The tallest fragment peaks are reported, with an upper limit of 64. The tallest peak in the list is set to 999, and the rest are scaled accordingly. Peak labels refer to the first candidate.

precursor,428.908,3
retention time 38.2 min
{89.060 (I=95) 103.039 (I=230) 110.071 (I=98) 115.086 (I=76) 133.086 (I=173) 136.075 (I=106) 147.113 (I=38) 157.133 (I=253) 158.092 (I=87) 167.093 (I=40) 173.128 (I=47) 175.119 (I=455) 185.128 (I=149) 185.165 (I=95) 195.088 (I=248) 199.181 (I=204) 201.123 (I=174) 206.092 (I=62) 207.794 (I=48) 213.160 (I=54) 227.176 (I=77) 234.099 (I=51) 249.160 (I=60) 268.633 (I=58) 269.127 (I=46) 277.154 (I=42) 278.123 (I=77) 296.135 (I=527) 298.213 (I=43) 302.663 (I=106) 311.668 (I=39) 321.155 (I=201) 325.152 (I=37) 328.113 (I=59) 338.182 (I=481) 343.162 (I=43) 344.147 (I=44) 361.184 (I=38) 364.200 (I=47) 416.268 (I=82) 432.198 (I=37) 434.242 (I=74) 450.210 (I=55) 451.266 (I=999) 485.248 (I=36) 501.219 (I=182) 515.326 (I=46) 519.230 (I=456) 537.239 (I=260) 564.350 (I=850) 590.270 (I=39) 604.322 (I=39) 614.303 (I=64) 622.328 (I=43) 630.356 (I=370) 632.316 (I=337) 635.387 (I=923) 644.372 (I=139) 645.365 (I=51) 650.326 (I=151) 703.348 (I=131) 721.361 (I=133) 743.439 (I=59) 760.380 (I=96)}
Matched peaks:
y1+	175.119
y2+	338.182
y3+	451.266
y4+	564.350
y5+	635.387
b2+	195.088
b3+	296.135
b5+	450.210
b6+	537.239
b6++	269.127
b7+	650.326
b8+	721.361
b8++	361.184
y1-NH3+	158.092
y2-NH3+	321.155
y3-NH3+	434.242
b3-H2O+	278.123
b5-H2O+	432.198
b6-H2O+	519.230
b7-H2O+	632.316
b8-H2O+	703.348
a2+	167.093
a7+	622.328
int. IA-CO	157.133
int. SI-CO	173.128
int. IA	185.128
int. LL-CO	199.181
int. SI	201.123
int. LL	227.176
int. LY-CO	249.160
int. LY	277.154
int. IAL	298.213
int. TPGS	343.162
H immonium	110.071
Y immonium	136.075
Interpretation: GHTPGSIALLYR
Confidence: very strong, 99%
Modified residues: none | Elemental formula: C58H93N17O16 | Theoretical neutral mass: 1283.6986 Da | Matched intensity: 76% | Cleavages seen: 9 of 11 | Measured neutral mass: 1283.702 Da

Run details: Material from Amycolatopsis mediterranei S699 was analysed. Sample conditions: material: cells. Protease: trypsin. Instrument = Q Exactive.